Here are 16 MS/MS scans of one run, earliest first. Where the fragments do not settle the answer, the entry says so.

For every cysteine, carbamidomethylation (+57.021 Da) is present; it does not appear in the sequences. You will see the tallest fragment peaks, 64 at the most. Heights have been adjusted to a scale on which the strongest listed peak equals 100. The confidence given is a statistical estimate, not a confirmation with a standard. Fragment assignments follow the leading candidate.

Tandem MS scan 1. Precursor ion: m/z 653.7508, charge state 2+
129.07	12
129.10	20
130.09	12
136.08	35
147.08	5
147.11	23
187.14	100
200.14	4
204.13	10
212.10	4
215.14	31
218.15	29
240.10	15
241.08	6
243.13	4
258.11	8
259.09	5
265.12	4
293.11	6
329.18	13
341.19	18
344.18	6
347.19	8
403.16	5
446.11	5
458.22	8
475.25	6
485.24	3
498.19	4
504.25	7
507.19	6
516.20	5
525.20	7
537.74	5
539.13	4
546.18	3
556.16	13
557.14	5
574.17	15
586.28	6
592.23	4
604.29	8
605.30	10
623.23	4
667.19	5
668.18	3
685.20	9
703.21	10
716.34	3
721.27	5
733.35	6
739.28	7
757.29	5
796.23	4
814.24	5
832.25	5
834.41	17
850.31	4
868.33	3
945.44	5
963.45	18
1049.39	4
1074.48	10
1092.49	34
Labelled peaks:
147.11 y1 +K
218.15 y2 +A
347.19 y3 +E
475.25 y4 +Q
604.29 y5 +E
757.29 y6 +E[Cation:Al]
1049.39 y8 +YE
525.20 y8^2
258.11 b2 +EQ
703.21 b5 +YEE[Cation:Al]
832.25 b6 +E
129.10 y1-H2O
130.09 y1-NH3
200.14 y2-H2O
329.18 y3-H2O
458.22 y4-NH3
586.28 y5-H2O
739.28 y6-H2O
868.33 y7-H2O
516.20 y8-H2O^2
240.10 b2-H2O
241.08 b2-NH3
403.16 b3-H2O
685.20 b5-H2O
814.24 b6-H2O
446.11 internal YEE[Cation:Al]
574.17 internal QYEE[Cation:Al]
136.08 imm. Y
Sequence: EQYEEEQEAK and an aluminium ion in place of three protons (+23.958 Da), position not fixed by the fragments, highly likely, 90%

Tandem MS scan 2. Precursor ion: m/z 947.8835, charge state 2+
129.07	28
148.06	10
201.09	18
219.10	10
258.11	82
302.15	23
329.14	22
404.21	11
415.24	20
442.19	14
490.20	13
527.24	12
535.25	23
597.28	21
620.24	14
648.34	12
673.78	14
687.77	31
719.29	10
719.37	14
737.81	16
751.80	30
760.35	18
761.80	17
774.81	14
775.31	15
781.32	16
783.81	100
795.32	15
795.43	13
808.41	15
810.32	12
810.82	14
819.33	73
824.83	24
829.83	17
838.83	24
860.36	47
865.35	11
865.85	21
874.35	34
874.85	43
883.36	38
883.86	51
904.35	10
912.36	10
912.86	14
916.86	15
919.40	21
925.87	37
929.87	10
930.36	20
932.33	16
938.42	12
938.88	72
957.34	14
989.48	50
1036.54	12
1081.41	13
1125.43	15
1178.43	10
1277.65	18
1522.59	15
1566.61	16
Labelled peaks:
148.06 y1 +E
219.10 y2 +A
957.34 y9
1125.43 y11 +PA
1566.61 y15
129.07 b2 +AG
258.11 b3 +E
329.14 b4 +A
527.24 b6 +PT
938.42 b10
201.09 y2-H2O
938.88 p-H2O^2
442.19 internal PTEN
Sequence: AGEAPTENPAPATEQSSAE, carrying a potassium ion in place of a proton (+37.956 Da) at an undetermined site, about even, 40%

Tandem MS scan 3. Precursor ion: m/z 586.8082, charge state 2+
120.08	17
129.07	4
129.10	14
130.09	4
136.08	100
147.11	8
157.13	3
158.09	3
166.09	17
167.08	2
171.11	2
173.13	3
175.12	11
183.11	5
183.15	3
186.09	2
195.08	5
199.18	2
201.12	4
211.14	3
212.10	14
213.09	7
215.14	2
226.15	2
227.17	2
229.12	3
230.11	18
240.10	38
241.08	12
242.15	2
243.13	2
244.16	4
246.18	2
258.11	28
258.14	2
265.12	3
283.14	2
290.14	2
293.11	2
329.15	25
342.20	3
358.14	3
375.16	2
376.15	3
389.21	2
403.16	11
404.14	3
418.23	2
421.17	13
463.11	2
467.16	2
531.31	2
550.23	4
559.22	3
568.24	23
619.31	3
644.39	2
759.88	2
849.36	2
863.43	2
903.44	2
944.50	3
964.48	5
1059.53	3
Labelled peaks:
147.11 y1 +K
244.16 y2 +P
418.23 y4 +SS
531.31 y5 +I
644.39 y6 +I
944.50 y9 +GNE
1059.53 y10 +D
229.12 b2 +LD
129.10 y1-H2O
130.09 y1-NH3
226.15 y2-H2O
201.12 a2
258.14 a3
Sequence: LDGNEIISSPK, highly likely, 90%
Backbone bonds with an ion: 7 of 10; Protein match: Titin (Ttn, A2ASS6); Taxon: Mus musculus

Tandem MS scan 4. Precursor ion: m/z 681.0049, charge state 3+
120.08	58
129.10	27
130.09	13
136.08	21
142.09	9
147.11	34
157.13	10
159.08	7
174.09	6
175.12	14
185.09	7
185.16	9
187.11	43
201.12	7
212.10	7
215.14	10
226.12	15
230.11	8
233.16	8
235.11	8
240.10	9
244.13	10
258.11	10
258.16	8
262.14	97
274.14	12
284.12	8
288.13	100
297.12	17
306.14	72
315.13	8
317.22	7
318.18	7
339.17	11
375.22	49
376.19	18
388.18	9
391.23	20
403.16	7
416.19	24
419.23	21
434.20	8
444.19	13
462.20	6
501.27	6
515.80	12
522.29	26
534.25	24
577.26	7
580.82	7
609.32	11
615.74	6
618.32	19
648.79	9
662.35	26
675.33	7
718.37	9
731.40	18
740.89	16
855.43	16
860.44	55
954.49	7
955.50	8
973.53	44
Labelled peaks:
147.11 y1 +K
317.22 y3 +GI
718.37 y7
855.43 y8 +H
954.49 y9 +V
740.89 y14^2
230.11 b2 +QT
129.10 y1-H2O
130.09 y1-NH3
212.10 b2-H2O
284.12 b3-NH3
675.33 p-NH3^3
955.50 y9 13C
Sequence: QTAMEPQTTVVHNATDGIK, highly likely, 90%
Backbone bonds with an ion: 7 of 18; Protein match: Calcium/calmodulin-dependent protein kinase type II subunit gamma (Camk2g, Q923T9); Taxon: Mus musculus

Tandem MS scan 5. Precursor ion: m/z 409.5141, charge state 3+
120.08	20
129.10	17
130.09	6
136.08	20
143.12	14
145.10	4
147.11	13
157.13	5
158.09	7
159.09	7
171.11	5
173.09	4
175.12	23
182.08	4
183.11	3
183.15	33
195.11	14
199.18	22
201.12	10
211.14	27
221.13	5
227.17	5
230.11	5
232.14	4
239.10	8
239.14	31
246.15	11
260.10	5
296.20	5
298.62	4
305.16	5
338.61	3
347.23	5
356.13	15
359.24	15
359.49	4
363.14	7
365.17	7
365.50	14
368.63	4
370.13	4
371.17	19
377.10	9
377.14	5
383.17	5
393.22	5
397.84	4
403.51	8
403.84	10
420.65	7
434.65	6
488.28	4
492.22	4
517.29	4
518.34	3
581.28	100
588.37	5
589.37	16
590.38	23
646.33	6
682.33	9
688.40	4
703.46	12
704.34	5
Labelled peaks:
175.12 y1 +R
246.15 y2 +A
359.24 y3 +L
488.28 y4 +E
492.22 y8^2
371.17 y9^3 +Q
158.09 y1-NH3
403.51 p-H2O^3
403.84 p-NH3^3
Sequence: DQSLQEELAR with a calcium ion in place of two protons (+37.947 Da); the site is not settled, about even, 40%

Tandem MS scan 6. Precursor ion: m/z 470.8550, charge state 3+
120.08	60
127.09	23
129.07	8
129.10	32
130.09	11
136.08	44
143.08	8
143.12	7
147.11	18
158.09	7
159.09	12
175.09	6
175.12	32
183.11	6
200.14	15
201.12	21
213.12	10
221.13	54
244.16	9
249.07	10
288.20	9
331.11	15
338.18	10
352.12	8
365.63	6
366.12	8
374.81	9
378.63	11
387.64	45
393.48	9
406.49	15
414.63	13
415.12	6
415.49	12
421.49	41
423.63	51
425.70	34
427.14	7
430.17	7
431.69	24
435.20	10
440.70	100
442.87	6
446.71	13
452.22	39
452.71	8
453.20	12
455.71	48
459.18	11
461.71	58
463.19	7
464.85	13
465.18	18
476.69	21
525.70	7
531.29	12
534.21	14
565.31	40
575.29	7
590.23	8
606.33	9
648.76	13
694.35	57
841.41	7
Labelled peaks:
175.12 y1 +R
338.18 y2 +Y
452.22 y3 +N
565.31 y4 +I
476.69 y7^2 +FSD[Cation:Ca]
534.21 y8^2 +D
648.76 y10^2 +TQ
459.18 b4
158.09 y1-NH3
435.20 y3-NH3
525.70 y8-NH3^2
464.85 p-H2O^3
465.18 p-NH3^3
120.08 imm. F
136.08 imm. Y
Sequence: NTQDFSDINYR, carrying a calcium ion in place of two protons (+37.947 Da) at an undetermined site, highly likely, 90%

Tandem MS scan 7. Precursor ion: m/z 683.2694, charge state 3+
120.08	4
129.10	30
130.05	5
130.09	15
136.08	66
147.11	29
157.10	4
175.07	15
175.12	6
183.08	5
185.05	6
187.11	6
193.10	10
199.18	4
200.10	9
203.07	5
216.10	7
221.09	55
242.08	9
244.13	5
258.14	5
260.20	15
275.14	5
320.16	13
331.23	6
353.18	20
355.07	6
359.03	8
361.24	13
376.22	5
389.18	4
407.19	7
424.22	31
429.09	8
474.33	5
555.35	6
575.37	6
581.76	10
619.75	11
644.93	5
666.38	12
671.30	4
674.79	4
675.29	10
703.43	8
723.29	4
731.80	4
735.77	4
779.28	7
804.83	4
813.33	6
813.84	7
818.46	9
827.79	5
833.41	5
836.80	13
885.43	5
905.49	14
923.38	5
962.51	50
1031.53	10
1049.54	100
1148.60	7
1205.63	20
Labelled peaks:
147.11 y1 +K
376.22 y3 +TQ
731.80 y14^2
813.33 y15^2 +Y
923.38 y17^2 +GY
644.93 y18^3 +S
203.07 b2 +DS
129.10 y1-H2O
130.09 y1-NH3
258.14 y2-NH3
723.29 y14-NH3^2
804.83 y15-NH3^2
185.05 b2-H2O
242.08 b3-H2O
175.07 a2
136.08 imm. Y
813.84 y15^2 13C
Sequence: DSGYYSLTAENSSGSDTQK with a calcium ion in place of two protons (+37.947 Da); the site is not settled, about even, 40%

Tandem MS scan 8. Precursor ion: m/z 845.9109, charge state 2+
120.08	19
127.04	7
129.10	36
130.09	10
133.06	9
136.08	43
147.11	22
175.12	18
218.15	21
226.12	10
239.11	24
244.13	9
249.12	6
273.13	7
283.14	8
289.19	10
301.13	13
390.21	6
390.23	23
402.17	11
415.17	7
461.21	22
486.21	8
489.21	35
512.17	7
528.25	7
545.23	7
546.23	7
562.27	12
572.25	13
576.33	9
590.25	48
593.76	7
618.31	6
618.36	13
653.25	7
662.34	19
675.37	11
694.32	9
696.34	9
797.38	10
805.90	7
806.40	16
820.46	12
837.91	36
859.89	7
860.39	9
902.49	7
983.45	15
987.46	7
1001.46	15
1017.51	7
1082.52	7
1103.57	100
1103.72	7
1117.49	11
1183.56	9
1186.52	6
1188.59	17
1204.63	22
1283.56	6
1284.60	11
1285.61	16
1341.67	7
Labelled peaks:
147.11 y1 +K
218.15 y2 +A
289.19 y3 +A
390.23 y4 +T
576.33 y6 +SV
489.21 b4
590.25 b5 +T
129.10 y1-H2O
130.09 y1-NH3
572.25 b5-H2O
1283.56 b12-H2O
226.12 internal TAA-H2O
244.13 internal TAA
402.17 internal YHT
136.08 imm. Y
Sequence: TSYHTPAD[Dehydrated]M[Oxidation]LSVTAAK, less likely, 35%

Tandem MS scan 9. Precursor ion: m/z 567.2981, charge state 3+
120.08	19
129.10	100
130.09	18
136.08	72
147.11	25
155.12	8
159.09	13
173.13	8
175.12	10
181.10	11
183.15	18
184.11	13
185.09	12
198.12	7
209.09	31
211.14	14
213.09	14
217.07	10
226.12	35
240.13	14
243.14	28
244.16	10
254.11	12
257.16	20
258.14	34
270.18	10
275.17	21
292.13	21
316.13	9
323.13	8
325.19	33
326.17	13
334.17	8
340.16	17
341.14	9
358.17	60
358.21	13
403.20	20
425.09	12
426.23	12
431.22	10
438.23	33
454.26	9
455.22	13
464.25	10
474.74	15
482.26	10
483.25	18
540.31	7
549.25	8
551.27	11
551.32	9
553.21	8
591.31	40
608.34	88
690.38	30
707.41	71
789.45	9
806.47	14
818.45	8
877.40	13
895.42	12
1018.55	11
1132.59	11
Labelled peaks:
147.11 y1 +K
275.17 y2 +Q
438.23 y3 +Y
551.32 y4 +L
608.34 y5 +G
707.41 y6 +V
806.47 y7 +V
454.26 y8^2 +T
1018.55 y9 +E[Dehydrated]
1132.59 y10 +N
243.14 b2 +NK
358.17 b3 +D
455.22 b4 +P
129.10 y1-H2O
130.09 y1-NH3
257.16 y2-H2O
258.14 y2-NH3
591.31 y5-NH3
690.38 y6-NH3
789.45 y7-NH3
226.12 b2-NH3
340.16 b3-H2O
341.14 b3-NH3
877.40 b8-NH3
183.15 internal PL-CO
185.09 internal DP-CO
211.14 internal PL
213.09 internal DP
270.18 internal VGL
292.13 internal YQ
325.19 internal PLN
326.17 internal DPL
334.17 internal GLY
136.08 imm. Y
Sequence: NKDPLNE[Dehydrated]TVVGLYQK, about even, 55%; or NKDPLNET[Dehydrated]VVGLYQK, less likely, 30%
Positional isomers that this scan does not fully resolve.

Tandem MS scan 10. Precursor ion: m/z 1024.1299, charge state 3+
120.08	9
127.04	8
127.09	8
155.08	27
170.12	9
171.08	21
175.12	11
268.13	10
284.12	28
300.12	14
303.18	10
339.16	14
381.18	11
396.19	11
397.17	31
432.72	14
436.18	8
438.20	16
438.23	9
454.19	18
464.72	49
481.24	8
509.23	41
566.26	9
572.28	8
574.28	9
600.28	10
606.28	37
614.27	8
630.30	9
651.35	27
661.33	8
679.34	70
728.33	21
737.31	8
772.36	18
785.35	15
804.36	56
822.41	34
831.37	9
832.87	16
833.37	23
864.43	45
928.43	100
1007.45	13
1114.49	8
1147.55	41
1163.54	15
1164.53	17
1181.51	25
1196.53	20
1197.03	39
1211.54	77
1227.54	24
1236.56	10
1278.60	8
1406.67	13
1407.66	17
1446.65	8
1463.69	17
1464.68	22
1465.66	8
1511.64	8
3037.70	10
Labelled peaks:
175.12 y1 +R
630.30 y6
831.37 y9 +GGS
928.43 y10 +P
464.72 y10^2
1114.49 y12 +GE
1211.54 y13 +P
606.28 y13^2
804.36 y17^2
832.87 y18^2 +G
1196.53 y25^2
438.23 b5
679.34 b8 +P[Oxidation]GA
1278.60 b14
1406.67 b15 +Q
1463.69 b16 +G
864.43 y10-CH4SO
432.72 y10-CH4SO^2
1147.55 y13-CH4SO
574.28 y13-CH4SO^2
772.36 y17-CH4SO^2
1164.53 y25-CH4SO^2
661.33 b8-H2O
1446.65 b16-NH3
651.35 a8
127.09 internal GP-CO
155.08 internal GP
171.08 internal P[Oxidation]G
268.13 internal P[Oxidation]GP
284.12 internal GEP
300.12 internal P[Oxidation]GE
339.16 internal PP[Oxidation]GA
381.18 internal P[Oxidation]GPP[Oxidation]
396.19 internal P[Oxidation]GPQ
397.17 internal PP[Oxidation]GE
438.20 internal P[Oxidation]GPP[Oxidation]G
454.19 internal P[Oxidation]GEPG
509.23 internal P[Oxidation]GPP[Oxidation]GA
600.28 internal P[Oxidation]GPQGF
120.08 imm. F
833.37 y18^2 13C
1197.03 y25^2 13C
1407.66 b15 13C
1464.68 b16 13C
Sequence: GLP[Oxidation]GPP[Oxidation]GAP[Oxidation]GPQGFQGPP[Oxidation]GEPGEPGGSGPM[Oxidation]GPR, less likely, 20%; or GLP[Oxidation]GPP[Oxidation]GAP[Oxidation]GPQGFQGPP[Oxidation]GEPGEPGGSGP[Oxidation]MGPR, less likely, 5%; or GLP[Oxidation]GPP[Oxidation]GAP[Oxidation]GPQGFQGPP[Oxidation]GEPGEPGGSGPMGP[Oxidation]R, less likely, 5%
Positional isomers that this scan does not fully resolve.

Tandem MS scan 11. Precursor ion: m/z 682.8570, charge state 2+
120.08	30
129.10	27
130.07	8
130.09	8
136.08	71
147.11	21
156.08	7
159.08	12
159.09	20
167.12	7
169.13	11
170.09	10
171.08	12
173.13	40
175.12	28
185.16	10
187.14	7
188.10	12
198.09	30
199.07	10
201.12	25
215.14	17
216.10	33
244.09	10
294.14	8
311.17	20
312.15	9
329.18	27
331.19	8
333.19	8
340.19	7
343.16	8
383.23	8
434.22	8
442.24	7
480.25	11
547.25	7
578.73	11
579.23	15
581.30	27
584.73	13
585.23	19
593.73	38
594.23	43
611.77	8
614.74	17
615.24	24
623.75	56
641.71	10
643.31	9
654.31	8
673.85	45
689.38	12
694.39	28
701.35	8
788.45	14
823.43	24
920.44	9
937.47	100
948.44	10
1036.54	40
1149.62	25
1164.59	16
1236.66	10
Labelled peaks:
175.12 y1 +R
333.19 y3 +SA
480.25 y4 +F
581.30 y5 +T
694.39 y6 +L
823.43 y7 +E
937.47 y8 +N
1036.54 y9 +V
1149.62 y10 +L
1236.66 y11 +S
216.10 b2 +QS
329.18 b3 +L
920.44 y8-NH3
198.09 b2-H2O
199.07 b2-NH3
311.17 b3-H2O
312.15 b3-NH3
654.31 b6-NH3
188.10 a2
673.85 p-H2O^2
159.08 internal SA
173.13 internal SL-CO
187.14 internal LT-CO
201.12 internal SL
215.14 internal LT
244.09 internal NE
343.16 internal VNE
120.08 imm. F
Sequence: QSLVNELTFSAR, almost certain, 99%
Backbone bonds with an ion: 10 of 11; Protein match: Delta(3,5)-Delta(2,4)-dienoyl-CoA isomerase, mitochondrial (Ech1, O35459); Taxon: Mus musculus

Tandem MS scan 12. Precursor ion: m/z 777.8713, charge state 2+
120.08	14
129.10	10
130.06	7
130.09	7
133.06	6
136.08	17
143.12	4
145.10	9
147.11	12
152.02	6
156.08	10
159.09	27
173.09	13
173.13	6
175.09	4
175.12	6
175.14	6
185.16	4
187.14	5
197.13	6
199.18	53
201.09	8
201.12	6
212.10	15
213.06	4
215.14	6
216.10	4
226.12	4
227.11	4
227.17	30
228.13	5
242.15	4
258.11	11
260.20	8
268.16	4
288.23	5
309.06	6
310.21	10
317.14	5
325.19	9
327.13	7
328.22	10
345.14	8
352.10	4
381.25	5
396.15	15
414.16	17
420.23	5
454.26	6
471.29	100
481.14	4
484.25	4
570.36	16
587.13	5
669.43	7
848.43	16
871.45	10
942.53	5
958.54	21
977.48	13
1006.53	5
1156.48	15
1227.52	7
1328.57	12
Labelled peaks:
147.11 y1 +K
260.20 y2 +L
471.29 y4 +PN
570.36 y5 +V
669.43 y6 +V
1156.48 y9 +CE[Cation:K]C
1227.52 y10 +A
1328.57 y11 +T
227.17 b2 +LL
328.22 b3 +T
129.10 y1-H2O
130.09 y1-NH3
454.26 y4-NH3
310.21 b3-H2O
381.25 b4-H2O
199.18 a2
145.10 internal TA-CO
173.09 internal TA
187.14 internal LT-CO
197.13 internal VP
212.10 internal PN
215.14 internal LT
228.13 internal NL
325.19 internal PNL
587.13 internal CE[Cation:K]CV
Sequence: LLTACECVVPNLK and a potassium ion in place of a proton (+37.956 Da), position not fixed by the fragments, highly likely, 90%
Protein match: Titin (Ttn, A2ASS6); Taxon: Mus musculus

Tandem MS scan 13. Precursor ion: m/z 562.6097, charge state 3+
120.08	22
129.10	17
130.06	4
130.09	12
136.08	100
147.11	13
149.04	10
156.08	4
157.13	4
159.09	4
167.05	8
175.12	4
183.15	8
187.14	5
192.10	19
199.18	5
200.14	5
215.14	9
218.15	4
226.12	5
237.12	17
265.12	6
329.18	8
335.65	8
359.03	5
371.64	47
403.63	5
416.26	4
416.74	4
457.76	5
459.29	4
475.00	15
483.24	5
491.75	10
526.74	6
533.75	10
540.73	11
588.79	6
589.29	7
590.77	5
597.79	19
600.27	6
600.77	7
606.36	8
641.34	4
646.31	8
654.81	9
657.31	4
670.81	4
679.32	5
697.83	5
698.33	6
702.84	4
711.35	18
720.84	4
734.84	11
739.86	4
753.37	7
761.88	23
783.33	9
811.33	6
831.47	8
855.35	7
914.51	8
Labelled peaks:
147.11 y1 +K
218.15 y2 +A
459.29 y4 +LQ
606.36 y5 +F
831.47 y7 +PQ
597.79 y10^2 +PD[Cation:Ca]L
654.81 y11^2 +N
711.35 y12^2 +L
761.88 y13^2 +T
265.12 b2 +YT
855.35 b7
129.10 y1-H2O
130.09 y1-NH3
200.14 y2-H2O
329.18 y3-NH3
588.79 y10-H2O^2
589.29 y10-NH3^2
646.31 y11-NH3^2
702.84 y12-NH3^2
753.37 y13-NH3^2
237.12 a2
187.14 internal TL-CO
215.14 internal TL
226.12 internal PQ
120.08 imm. F
136.08 imm. Y
Sequence: YTLNPDLPQFLQAK plus a calcium ion in place of two protons (+37.947 Da), site not determined, highly likely, 90%
Protein match: Nebulin (Neb, A0A571BF58); Taxon: Mus musculus

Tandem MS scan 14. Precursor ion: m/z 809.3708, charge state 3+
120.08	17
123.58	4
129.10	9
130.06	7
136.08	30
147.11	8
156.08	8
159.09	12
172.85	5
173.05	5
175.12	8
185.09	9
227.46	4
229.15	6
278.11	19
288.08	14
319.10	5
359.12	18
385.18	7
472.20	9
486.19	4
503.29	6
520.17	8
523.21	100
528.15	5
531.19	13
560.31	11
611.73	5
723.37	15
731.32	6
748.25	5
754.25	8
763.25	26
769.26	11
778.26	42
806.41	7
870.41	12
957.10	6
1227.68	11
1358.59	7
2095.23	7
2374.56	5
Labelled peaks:
175.12 y1 +R
503.29 y4 +TVQ
560.31 y5 +G
723.37 y6 +Y
870.41 y7 +M[Oxidation]
173.05 b2 +DG
288.08 b3 +D
359.12 b4 +A
472.20 b5 +I
806.41 y7-CH4SO
385.18 internal NAQA
136.08 imm. Y
159.09 imm. W
Sequence: DGDAIVNAQAIDEGWM[Oxidation]YGTVQR isolated at M+1, highly likely, 85%
Backbone bonds with an ion: 9 of 21

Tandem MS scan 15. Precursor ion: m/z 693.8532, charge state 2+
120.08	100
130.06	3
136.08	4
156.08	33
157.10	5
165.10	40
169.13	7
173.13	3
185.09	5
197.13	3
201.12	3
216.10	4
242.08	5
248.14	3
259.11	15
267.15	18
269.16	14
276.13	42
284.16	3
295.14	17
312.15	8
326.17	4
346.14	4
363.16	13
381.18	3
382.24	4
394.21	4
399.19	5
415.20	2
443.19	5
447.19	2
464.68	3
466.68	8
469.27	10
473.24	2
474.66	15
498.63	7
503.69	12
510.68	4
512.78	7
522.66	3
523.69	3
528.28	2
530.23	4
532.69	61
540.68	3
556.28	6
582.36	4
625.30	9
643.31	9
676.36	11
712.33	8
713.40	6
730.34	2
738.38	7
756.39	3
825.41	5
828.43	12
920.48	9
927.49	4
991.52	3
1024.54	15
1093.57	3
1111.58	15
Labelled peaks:
156.08 y1 +H
269.16 y2 +L
382.24 y3 +I
469.27 y4 +S
582.36 y5 +L
713.40 y6 +M
828.43 y7 +D
927.49 y8 +V
1024.54 y9 +P
512.78 y9^2
1111.58 y10 +S
276.13 b2 +FQ
363.16 b3 +S
1093.57 y10-H2O
259.11 b2-NH3
346.14 b3-NH3
443.19 b4-NH3
248.14 a2
157.10 internal SP-CO
169.13 internal PV-CO
173.13 internal LS-CO
185.09 internal SP
197.13 internal PV
201.12 internal LS
216.10 internal QS
284.16 internal SPV
312.15 internal PVD
399.19 internal SPVD
447.19 internal DMLS
556.28 internal PVDML
643.31 internal PVDMLS
120.08 imm. F
Sequence: FQSPVDMLSILH, almost certain, 99%
Backbone bonds with an ion: 10 of 11; Protein match: Nebulin (Neb, A0A571BF58); Taxon: Mus musculus

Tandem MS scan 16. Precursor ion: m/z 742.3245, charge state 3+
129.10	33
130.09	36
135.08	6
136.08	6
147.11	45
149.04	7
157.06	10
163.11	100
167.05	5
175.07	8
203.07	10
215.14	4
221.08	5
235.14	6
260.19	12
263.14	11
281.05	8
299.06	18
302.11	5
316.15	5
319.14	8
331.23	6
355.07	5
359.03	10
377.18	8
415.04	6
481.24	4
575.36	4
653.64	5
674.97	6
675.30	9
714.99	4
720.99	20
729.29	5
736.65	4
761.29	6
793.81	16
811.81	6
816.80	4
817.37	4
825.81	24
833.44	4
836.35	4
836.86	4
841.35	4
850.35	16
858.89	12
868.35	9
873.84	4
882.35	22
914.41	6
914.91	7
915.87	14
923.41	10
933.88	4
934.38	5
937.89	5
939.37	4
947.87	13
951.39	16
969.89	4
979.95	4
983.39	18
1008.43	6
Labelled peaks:
147.11 y1 +K
260.19 y2 +L
331.23 y3 +A
575.36 y5 +LM
833.44 y7 +EE
817.37 y13^2
674.97 y16^3 +LEM[Oxidation]
203.07 b2 +SD
316.15 b3 +L
129.10 y1-H2O
130.09 y1-NH3
175.07 a2
720.99 p-CH4SO^3
736.65 p-NH3^3
136.08 imm. Y
675.30 y16^3 13C
Sequence: SDLEM[Oxidation]QYETLQEELMALK + a calcium ion in place of two protons (+37.947 Da) (site open), about even, 40%

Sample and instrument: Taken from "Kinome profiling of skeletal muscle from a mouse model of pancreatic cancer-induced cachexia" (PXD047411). Sample source (organism): Mus musculus. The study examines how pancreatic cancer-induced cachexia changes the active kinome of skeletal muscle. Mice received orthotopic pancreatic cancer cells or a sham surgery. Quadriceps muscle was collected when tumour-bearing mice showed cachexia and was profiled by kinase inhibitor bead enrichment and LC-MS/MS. Recorded for this sample: strain: C57BL/6J; material: quadriceps muscle; extract: multiplexed kinase inhibitor bead enrichment. Proteins were proteolysed with trypsin. The instrument was Q Exactive HF, and the fragmentation method was HCD.